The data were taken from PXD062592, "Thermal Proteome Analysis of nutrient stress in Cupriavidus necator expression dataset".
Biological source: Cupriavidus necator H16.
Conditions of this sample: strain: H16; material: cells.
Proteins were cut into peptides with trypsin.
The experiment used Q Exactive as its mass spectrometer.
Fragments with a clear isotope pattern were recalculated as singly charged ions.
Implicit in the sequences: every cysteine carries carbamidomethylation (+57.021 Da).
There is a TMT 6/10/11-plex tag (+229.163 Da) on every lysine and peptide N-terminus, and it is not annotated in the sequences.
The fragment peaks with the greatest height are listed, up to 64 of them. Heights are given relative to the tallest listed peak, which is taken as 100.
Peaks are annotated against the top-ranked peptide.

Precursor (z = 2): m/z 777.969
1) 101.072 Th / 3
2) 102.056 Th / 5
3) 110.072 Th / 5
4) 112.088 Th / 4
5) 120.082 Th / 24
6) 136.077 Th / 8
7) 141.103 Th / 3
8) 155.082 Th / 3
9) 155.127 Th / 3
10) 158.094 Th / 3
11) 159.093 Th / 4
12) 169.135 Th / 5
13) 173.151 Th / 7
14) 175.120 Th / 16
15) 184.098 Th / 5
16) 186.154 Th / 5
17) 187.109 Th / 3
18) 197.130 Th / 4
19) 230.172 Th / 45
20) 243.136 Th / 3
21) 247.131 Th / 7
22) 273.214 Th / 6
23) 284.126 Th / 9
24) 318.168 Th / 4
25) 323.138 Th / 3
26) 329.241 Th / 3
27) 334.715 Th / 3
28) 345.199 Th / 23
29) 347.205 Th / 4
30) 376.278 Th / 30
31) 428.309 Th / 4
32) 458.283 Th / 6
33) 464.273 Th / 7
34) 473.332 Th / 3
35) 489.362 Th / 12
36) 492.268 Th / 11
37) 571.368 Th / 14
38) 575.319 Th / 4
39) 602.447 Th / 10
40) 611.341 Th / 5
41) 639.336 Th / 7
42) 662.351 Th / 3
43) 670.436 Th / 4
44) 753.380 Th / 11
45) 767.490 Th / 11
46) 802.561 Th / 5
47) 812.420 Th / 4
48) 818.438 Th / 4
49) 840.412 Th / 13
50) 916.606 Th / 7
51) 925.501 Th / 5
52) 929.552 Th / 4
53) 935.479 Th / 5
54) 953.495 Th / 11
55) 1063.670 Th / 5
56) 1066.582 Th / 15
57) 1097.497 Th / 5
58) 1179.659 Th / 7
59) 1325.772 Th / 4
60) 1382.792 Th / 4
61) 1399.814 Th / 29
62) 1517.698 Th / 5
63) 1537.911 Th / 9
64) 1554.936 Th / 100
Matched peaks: y1 +K (376.278), y2 +L (489.362), y3 +L (602.447), y5 +SL (802.561), y6 +N (916.606), y7 +F (1063.670), b1 +D (345.199), b2 +F (492.268), b3 +F (639.336), b4 +N (753.380), b5 +S (840.412), b6 +L (953.495), b7 +L (1066.582), b8 +L (1179.659), b6-H2O (935.479), a2 (464.273), a3 (611.341), a5 (812.420), a6 (925.501), prec (1554.936), immonium F (120.082), cleaved tag (230.172)
Candidate: DFFNSLLLK
Probability: 0.99
Calculated mass: 1553.9223 Da; Share of listed intensity explained: 60%; Bonds covered: 8 of 8; Precursor neutral mass: 1553.923 Da; Residues whose order the peaks leave open: none